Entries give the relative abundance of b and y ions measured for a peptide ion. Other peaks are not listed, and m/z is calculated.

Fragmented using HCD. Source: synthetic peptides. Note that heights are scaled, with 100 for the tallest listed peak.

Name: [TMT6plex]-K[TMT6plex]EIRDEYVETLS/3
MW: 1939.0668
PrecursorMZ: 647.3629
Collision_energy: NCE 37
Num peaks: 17
106.050 17 y1
219.134 27 y2
294.218 5 b1 2+
320.182 1 y3
358.739 15 b2 2+
415.281 5 b3 2+
493.332 10 b4 2+
550.845 42 b5 2+
587.428 7 b1
615.366 54 b6 2+
696.898 65 b7 2+
716.471 12 b2
746.432 44 b8 2+
810.953 100 b9 2+
829.555 1 b3
861.477 20 b10 2+
1392.789 1 b7

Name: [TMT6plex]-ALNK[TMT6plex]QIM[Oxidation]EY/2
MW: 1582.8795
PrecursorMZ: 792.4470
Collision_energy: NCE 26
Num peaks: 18
182.081 2 y1
301.207 22 b1
311.124 1 y2
414.291 17 b2
443.300 9 b4 2+
458.159 11 y3
507.329 49 b5 2+
528.334 10 b3
563.871 100 b6 2+
637.389 54 b7 2+
699.302 2 y5
701.910 96 b8 2+
885.592 9 b4
1013.651 12 b5
1056.560 6 y6
1126.735 12 b6
1170.603 12 y7
1283.687 10 y8

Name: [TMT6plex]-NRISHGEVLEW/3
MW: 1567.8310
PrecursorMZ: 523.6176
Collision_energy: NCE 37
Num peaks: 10
205.097 12 y1
419.248 3 b5 2+
447.759 6 b6 2+
500.314 2 b2
512.280 100 b7 2+
561.815 40 b8 2+
618.357 14 b9 2+
682.878 8 b10 2+
1023.553 4 b7
1122.622 2 b8

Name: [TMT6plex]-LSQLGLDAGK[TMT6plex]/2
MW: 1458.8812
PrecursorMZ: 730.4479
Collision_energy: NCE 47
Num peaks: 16
343.254 100 b1
376.276 31 y1
430.286 89 b2
433.297 41 y2
504.334 72 y3
558.345 85 b3
619.361 20 y4
671.429 21 b4
728.450 30 b5
732.445 6 y5
789.467 17 y6
841.534 4 b6
902.551 6 y7
956.561 17 b7
1027.599 1 b8
1117.641 2 y9

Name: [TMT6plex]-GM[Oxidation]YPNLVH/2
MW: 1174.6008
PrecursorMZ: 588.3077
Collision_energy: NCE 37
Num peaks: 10
156.077 100 y1
255.145 14 y2
287.192 2 b1
368.229 1 y3
434.227 8 b2
579.325 1 y5
597.290 24 b3
808.386 27 b5
921.470 13 b6
1020.539 4 b7

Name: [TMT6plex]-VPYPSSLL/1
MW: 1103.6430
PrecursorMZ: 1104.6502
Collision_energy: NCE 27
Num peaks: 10
329.239 63 b1
426.291 5 b2
516.303 60 y5
589.355 50 b3
679.366 5 y6
686.407 1 b4
773.440 7 b5
776.419 100 y7
860.472 10 b6
973.556 18 b7

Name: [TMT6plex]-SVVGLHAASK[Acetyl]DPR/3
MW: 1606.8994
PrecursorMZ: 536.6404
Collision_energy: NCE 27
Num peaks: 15
175.119 2 y1
272.172 70 y2
411.755 11 b6 2+
447.274 8 b7 2+
462.238 2 y8 2+
482.793 7 b8 2+
526.309 3 b9 2+
572.361 1 b4
611.361 1 b10 2+
644.336 1 y5
668.875 100 b11 2+
685.445 5 b5
715.373 3 y6
786.410 4 y7
822.503 1 b6

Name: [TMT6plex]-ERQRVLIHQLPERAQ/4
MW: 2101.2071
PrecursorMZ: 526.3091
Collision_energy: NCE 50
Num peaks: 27
147.076 11 y1
218.114 11 y2
258.161 4 b2 2+
267.163 8 b4 3+
300.186 5 b5 3+
300.659 8 y5 2+
322.190 3 b3 2+
337.880 5 b6 3+
359.213 10 b1
374.215 22 y3
375.575 2 b7 3+
400.240 33 b4 2+
421.261 7 b8 3+
449.775 18 b5 2+
463.947 3 b9 3+
503.257 19 y4
506.317 41 b6 2+
515.314 7 b2
562.859 23 b7 2+
600.310 100 y5
631.388 12 b8 2+
643.372 5 b3
713.394 15 y6
841.453 2 y7
898.542 1 b5
1011.626 3 b6
1124.710 2 b7

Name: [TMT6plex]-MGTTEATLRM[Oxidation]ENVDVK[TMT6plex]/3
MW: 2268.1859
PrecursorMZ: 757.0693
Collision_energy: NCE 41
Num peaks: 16
361.211 18 b1
376.276 100 y1
418.232 10 b2
475.344 70 y2
519.280 10 b3
590.371 25 y3
595.824 5 b9 2+
620.328 12 b4
689.440 8 y4
749.370 32 b5
803.482 8 y5
820.407 22 b6
921.455 22 b7
932.525 7 y6
1034.539 10 b8
1079.560 4 y7

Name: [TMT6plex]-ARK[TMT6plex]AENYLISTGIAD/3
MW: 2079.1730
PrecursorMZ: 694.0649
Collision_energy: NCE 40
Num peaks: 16
134.045 22 y1
205.082 31 y2
301.207 1 b1
443.305 1 b4 2+
457.308 1 b2
507.827 9 b5 2+
564.848 21 b6 2+
646.380 73 b7 2+
702.922 100 b8 2+
759.464 40 b9 2+
802.980 22 b10 2+
853.504 7 b11 2+
882.014 23 b12 2+
1128.689 1 b6
1291.752 1 b7
1404.836 2 b8

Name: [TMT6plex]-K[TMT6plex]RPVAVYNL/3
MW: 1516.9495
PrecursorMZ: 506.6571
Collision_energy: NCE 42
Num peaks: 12
132.102 19 y1
246.145 7 y2
372.268 12 b2 2+
420.795 2 b3 2+
470.329 22 b4 2+
505.847 100 b5 2+
555.382 76 b6 2+
587.428 2 b1
636.913 20 b7 2+
693.935 13 b8 2+
1010.688 2 b5
1109.756 2 b6

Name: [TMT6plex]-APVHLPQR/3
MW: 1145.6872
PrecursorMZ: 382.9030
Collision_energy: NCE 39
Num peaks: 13
175.119 50 y1
200.619 7 y3 2+
301.207 76 b1
303.178 8 y2
317.697 15 b4 2+
325.690 4 y5 2+
374.239 1 b5 2+
398.260 25 b2
400.230 87 y3
497.328 100 b3
513.314 21 y4
634.387 4 b4
650.373 5 y5

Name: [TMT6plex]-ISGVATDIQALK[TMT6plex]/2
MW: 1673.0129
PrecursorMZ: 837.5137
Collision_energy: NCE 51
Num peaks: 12
343.254 72 b1
376.276 43 y1
430.286 61 b2
487.308 100 b3
489.360 16 y2
560.397 11 y3
586.376 50 b4
657.413 22 b5
688.456 2 y4
758.461 7 b6
873.488 38 b7
986.572 2 b8